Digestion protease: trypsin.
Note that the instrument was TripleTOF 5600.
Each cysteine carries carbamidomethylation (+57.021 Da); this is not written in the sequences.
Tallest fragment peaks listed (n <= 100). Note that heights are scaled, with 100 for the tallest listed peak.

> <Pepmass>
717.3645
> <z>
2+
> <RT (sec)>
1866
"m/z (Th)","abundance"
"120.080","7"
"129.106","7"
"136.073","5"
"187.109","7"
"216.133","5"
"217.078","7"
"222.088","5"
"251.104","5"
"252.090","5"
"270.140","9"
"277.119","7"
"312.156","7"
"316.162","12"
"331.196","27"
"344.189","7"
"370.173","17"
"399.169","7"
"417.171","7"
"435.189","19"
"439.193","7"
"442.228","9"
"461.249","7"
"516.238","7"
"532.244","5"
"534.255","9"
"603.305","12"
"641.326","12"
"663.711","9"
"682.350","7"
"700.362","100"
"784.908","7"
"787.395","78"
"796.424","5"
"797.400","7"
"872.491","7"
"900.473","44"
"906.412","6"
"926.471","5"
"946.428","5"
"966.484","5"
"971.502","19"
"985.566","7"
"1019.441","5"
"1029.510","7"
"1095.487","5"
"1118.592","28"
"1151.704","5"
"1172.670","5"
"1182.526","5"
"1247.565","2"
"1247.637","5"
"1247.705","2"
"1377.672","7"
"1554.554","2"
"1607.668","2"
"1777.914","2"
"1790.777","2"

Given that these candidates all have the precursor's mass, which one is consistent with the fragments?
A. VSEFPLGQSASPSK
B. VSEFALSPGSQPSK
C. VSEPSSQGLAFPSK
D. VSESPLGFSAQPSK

Choice B, VSEFALSPGSQPSK. The b and y ions that match come to 5 for A, 10 for B, 4 for C and 4 for D.

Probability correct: 99%
Peak labels:
700.36  y7+
787.40  y8+
900.47  y9+
1118.59  y11+
331.20  y3+
435.19  int. SEFA
971.50  y10+
370.17  int. PGSQ
603.31  y6+
442.23  y4-NH3+
534.26  b5+
187.11  b2+
120.08  Imm-F
277.12  int. EF
516.24  b5-H2O+
682.35  y7-H2O+
216.13  y2-H2O+
1247.64  y12+